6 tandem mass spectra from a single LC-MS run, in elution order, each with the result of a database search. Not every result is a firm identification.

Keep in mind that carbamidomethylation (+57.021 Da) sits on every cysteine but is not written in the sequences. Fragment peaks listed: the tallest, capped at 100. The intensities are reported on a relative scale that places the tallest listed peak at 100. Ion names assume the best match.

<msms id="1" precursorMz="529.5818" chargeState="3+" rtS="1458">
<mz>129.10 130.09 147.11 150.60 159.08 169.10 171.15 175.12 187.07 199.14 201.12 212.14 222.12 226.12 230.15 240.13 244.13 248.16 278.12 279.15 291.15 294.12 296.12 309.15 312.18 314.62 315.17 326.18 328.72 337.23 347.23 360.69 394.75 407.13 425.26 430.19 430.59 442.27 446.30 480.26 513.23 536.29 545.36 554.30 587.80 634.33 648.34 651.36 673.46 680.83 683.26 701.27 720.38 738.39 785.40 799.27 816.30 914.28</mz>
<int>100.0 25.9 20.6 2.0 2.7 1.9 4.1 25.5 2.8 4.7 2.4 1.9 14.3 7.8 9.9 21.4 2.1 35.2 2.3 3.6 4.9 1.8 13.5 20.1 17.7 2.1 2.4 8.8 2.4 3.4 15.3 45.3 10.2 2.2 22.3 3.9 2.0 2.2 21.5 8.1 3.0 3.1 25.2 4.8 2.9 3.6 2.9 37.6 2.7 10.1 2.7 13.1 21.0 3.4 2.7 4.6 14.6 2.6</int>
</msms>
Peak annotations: y1 147.11, y2 248.16, y3 347.23, y4 446.30, y5 545.36, y6 673.46, y6++ 337.23, y7++ 394.75, b3 315.17, b4 430.19, b8 914.28, y1-H2O 129.10, y1-NH3 130.09, y2-H2O 230.15, y6-NH3++ 328.72, y11-H3PO4++ 587.80, y13-H3PO4++ 680.83, b2-NH3 169.10, b7-H3PO4 701.27, b8-H3PO4 816.30, int(DKVV) 442.27
Peptide call: KGEDS(ph)SDDKVVVTK
Posterior probability: 55%
Also possible: KGEDSS(ph)DDKVVVTK, 40%
Protein's organism: Mus musculus; Observed mass: 1585.724 Da

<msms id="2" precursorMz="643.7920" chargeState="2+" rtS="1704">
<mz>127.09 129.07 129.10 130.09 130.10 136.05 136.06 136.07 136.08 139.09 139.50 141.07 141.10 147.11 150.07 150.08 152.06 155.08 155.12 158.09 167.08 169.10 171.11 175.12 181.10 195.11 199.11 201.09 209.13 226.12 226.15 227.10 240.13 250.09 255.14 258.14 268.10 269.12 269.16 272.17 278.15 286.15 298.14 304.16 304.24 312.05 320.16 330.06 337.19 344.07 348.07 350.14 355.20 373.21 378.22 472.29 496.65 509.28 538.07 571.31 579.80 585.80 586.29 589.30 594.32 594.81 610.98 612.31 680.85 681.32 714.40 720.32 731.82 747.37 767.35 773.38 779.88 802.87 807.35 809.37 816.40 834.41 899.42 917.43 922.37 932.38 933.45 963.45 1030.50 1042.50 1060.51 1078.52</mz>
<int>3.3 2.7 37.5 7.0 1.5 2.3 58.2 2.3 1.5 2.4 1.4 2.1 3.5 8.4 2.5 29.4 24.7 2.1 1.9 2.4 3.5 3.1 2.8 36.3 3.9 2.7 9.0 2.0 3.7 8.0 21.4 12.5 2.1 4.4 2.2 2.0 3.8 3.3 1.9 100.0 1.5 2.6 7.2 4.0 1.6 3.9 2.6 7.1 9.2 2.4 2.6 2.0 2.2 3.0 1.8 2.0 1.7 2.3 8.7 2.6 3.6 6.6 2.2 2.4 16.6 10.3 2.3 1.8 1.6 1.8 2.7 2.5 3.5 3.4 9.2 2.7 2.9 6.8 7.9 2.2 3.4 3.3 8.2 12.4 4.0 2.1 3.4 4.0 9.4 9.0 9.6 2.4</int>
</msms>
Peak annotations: y1 175.12, y2 272.17, y8 932.38, b2 226.15, b3 355.20, b7 747.37, y1-NH3 158.09, y2-NH3 255.14, y9-H3PO4 963.45, y10-H3PO4 1060.51, b2-NH3 209.13, b3-H2O 337.19, b8-H2O 816.40, b9-H3PO4 917.43, p-H3PO4++ 594.81, int(PEA) 298.14
Peptide call: KPEASSFST(ph)PR
Posterior probability: 60%
Also possible: KPEASSFS(ph)TPR, 25%; KPEAS(ph)SFSTPR, 5%
Protein's organism: Mus musculus; Observed mass: 1285.569 Da

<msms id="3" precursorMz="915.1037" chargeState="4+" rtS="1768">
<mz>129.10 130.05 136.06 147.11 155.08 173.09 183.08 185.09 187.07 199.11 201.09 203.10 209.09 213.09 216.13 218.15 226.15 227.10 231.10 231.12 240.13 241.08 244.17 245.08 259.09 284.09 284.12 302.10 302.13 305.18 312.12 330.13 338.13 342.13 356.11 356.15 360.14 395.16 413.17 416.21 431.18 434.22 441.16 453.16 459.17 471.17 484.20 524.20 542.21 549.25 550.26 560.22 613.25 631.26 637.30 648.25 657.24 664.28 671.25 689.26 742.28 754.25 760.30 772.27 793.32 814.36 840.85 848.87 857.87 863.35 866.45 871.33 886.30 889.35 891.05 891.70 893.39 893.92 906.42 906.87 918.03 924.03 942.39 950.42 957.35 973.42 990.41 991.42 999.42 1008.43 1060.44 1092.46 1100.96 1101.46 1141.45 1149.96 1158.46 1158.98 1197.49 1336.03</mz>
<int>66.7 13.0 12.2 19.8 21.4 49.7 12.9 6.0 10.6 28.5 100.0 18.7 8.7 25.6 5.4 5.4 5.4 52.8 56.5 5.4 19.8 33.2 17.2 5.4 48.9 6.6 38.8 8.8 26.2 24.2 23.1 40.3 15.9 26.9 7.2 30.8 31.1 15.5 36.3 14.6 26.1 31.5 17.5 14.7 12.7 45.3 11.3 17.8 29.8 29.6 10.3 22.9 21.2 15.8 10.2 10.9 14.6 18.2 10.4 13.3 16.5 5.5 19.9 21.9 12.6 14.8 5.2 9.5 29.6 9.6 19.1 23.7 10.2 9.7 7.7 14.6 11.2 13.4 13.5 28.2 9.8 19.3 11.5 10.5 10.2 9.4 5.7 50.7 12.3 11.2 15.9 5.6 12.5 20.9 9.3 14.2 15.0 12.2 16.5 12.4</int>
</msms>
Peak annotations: y1 147.11, y2 218.15, y3 305.18, y4 434.22, y5 549.25, y6 664.28, y7 793.32, y9 991.42, y11++ 648.25, y16++ 863.35, y17++ 906.87, y18++ 942.39, y19++ 999.42, y22++ 1149.96, b2 201.09, b3 302.13, b4 431.18, b5 560.22, b6 631.26, b7 760.30, b8 889.35, y1-H2O 129.10, y4-H2O 416.21, y9-H2O 973.42, y10-H3PO4 1060.44, y11-H3PO4 1197.49, y16-H3PO4++ 814.36, y17-H3PO4++ 857.87, y18-H3PO4++ 893.39, y19-H3PO4++ 950.42, y19-H2O++ 990.41, y22-H3PO4++ 1100.96, y22-NH3++ 1141.45, y26-H3PO4++ 1336.03, b2-H2O 183.08, b3-H2O 284.12, b4-H2O 413.17, b5-H2O 542.21, b6-H2O 613.25, b7-H2O 742.28, b8-H2O 871.33, a2 173.09, int(GE) 187.07, int(PT) 199.11, int(ET-CO) 203.10, int(EP-H2O) 209.09, int(ET-H2O) 213.09, int(SK) 216.13, int(EP) 227.10, int(ET) 231.10, int(EE-H2O) 241.08, int(ED) 245.08, int(EE) 259.09, int(EDG) 302.10, int(EEA-H2O) 312.12, int(EEA) 330.13, int(EEP-H2O) 338.13, int(ETE-H2O) 342.13, int(EEP) 356.15, int(ETE) 360.14, int(EEAE) 459.17, int(PEED) 471.17, int(PEEDGE) 657.24, y22-H3PO4++ 13C 1101.46
Peptide call: AETEEAEEPEEDGEDNASGSASKHS(ph)PTEDDESAK
Posterior probability: 98%
Modified residues: phosphorylation on S25; Molecular formula: C140H214N39O74P; Backbone bonds with an ion: 21 of 33; Protein's organism: Mus musculus; Observed mass: 3656.386 Da

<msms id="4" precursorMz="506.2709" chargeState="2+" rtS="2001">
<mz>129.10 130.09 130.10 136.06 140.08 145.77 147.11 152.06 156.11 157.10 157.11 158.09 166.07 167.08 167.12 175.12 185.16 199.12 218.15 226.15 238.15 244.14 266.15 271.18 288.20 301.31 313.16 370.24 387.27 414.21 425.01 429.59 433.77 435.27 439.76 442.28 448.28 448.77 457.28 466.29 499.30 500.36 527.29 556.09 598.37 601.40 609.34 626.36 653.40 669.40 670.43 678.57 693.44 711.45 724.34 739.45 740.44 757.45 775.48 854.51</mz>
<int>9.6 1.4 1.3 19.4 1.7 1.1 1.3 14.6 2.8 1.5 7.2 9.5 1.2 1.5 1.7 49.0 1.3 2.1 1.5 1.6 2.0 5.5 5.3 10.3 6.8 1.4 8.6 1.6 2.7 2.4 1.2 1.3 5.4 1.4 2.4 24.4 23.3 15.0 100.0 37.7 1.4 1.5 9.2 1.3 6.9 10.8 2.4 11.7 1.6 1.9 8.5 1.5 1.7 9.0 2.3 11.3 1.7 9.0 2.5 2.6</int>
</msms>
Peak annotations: y1 175.12, y2 288.20, y3 387.27, y4 500.36, y5 601.40, b2 244.14, b6 724.34, y1-H2O 157.11, y1-NH3 158.09, y2-NH3 271.18, y3-NH3 370.24, y6-H3PO4 670.43, y7-H3PO4 757.45, b3-H3PO4 313.16, b4-H3PO4 414.21, b5-H3PO4 527.29, b6-H3PO4 626.36, b7-H3PO4 739.45, p-H3PO4++ 457.28
Peptide call: RSS(ph)TIVLR
Posterior probability: 95%
Modified residues: phosphorylation on S3; Molecular formula: C39H75N14O15P; Backbone bonds with an ion: 6 of 7; Protein's organism: Mus musculus; Observed mass: 1010.527 Da

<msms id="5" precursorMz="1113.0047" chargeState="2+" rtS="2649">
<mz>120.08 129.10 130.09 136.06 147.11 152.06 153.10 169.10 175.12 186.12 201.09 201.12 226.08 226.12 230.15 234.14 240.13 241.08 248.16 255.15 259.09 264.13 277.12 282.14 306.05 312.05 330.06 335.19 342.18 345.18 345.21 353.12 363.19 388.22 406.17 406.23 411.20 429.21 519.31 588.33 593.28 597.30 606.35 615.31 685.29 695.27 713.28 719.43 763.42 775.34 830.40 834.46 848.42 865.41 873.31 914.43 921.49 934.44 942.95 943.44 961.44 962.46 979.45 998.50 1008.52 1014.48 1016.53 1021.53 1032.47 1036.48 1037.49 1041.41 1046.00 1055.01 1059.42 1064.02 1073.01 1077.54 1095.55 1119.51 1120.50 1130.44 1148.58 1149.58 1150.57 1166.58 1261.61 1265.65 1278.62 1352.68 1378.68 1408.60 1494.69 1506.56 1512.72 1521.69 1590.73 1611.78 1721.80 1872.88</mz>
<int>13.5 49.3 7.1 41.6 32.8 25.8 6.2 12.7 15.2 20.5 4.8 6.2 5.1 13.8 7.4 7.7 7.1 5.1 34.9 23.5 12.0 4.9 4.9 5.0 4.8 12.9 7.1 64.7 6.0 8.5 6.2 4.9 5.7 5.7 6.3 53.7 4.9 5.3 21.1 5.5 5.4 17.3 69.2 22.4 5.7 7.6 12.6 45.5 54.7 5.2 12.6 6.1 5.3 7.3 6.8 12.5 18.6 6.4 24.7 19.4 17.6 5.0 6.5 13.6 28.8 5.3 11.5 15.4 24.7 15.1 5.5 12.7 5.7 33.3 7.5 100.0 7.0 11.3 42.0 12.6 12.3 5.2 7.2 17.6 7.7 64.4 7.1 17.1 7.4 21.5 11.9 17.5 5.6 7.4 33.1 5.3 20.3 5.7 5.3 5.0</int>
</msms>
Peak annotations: y1 147.11, y2 248.16, y3 335.19, y4 406.23, y5 519.31, y6 606.35, y7 719.43, y8 834.46, y9 921.49, y10 1008.52, y11 1095.55, y12 1166.58, y13 1265.65, y14 1352.68, y15 1512.72, y16 1611.78, y19 1872.88, b2 186.12, b3 353.12, b7 713.28, b8 873.31, b10 1059.42, b11 1130.44, b15 1506.56, y1-H2O 129.10, y1-NH3 130.09, y2-H2O 230.15, y4-H2O 388.22, y6-H2O 588.33, y11-H2O 1077.54, y12-H2O 1148.58, y12-NH3 1149.58, y15-H2O 1494.69, b2-NH3 169.10, b3-H3PO4 255.15, b4-H3PO4 342.18, b5-H3PO4 429.21, b7-H3PO4 615.31, b7-H2O 695.27, b8-H3PO4 775.34, b10-H3PO4 961.44, b10-H2O 1041.41, b11-H3PO4 1032.47, b12-H3PO4 1119.51, b15-H3PO4 1408.60, b16-H3PO4 1521.69, b18-H3PO4 1721.80, a7 685.29, p-H3PO4++ 1064.02, int(IS) 201.12, int(SVAS) 345.18
Peptide call: KGS(ph)SSSVCSVASSSDISLASTK
Posterior probability: 80%
Also possible: KGSSS(ph)SVCSVASSSDISLASTK, 5%; KGSS(ph)SSVCSVASSSDISLASTK, 5%
Protein's organism: Mus musculus; Observed mass: 2223.995 Da

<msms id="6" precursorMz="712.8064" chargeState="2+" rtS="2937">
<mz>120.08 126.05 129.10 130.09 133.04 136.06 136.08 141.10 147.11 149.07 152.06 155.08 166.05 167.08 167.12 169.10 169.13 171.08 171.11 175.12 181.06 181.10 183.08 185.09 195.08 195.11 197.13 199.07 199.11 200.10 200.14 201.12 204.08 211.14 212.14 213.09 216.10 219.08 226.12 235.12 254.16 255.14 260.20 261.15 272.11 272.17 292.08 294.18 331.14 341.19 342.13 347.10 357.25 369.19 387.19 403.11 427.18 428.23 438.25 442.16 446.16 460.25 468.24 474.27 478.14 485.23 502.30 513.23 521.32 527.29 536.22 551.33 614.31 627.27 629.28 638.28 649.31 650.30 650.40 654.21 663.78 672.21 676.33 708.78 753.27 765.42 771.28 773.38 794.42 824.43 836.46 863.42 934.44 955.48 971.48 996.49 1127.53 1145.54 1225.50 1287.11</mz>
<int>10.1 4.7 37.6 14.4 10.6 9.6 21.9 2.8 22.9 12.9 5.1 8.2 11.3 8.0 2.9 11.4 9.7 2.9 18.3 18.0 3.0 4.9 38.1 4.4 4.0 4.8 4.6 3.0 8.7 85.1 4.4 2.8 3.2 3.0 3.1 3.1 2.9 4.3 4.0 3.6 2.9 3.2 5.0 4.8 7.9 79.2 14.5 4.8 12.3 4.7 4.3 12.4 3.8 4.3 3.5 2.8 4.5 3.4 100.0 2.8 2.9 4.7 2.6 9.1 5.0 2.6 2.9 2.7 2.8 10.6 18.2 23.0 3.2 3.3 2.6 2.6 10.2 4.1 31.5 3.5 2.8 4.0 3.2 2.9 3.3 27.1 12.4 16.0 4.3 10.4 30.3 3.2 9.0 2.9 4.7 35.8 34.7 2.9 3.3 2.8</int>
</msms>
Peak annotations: y1 175.12, y2 272.17, y4 536.22, y5 649.31, y8 934.44, y10 1225.50, b2 200.10, b3 331.14, y2-H2O 254.16, y2-NH3 255.14, y3-H3PO4 341.19, y4-H3PO4 438.25, y5-H3PO4 551.33, y6-H3PO4 650.40, y7-H3PO4 765.42, y8-H3PO4 836.46, y9-H3PO4 996.49, y10-H3PO4 1127.53, b2-NH3 183.08, int(LP) 211.14, int(MC) 292.08, int(CAD) 347.10, int(MCAD) 478.14, Imm-C(cam) 133.04
Peptide call: AQMCADVLPS(ph)PR
Posterior probability: 99%
Modified residues: phosphorylation on S10; Molecular formula: C55H94N17O21PS2; Backbone bonds with an ion: 7 of 11; Protein's organism: Mus musculus; Observed mass: 1423.598 Da

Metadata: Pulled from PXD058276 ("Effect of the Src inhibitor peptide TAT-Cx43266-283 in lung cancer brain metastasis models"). The sample was obtained from Mus musculus. The study tests whether the Src inhibitor peptide TAT-Cx43266-283 acts against lung cancer brain metastasis, using cancer stem cells from the murine LLC lung cancer line in vitro and as intracranial implants in immunocompetent mice. Phosphoproteomics of cells or brain tumour tissue was used to find signalling pathways changed by the peptide. Lysis in 8 M urea/HEPES with phosphatase inhibitors, reduction with DTT, alkylation with iodoacetamide, immobilized trypsin digestion, AssayMAP Bravo desalting and TiO2 phosphopeptide enrichment; LC-MS/MS on a Q Exactive. Experimental condition: extract: phosphopeptides (titanium dioxide enrichment). Proteins were digested with trypsin. Measurements were performed with Q Exactive as the instrument.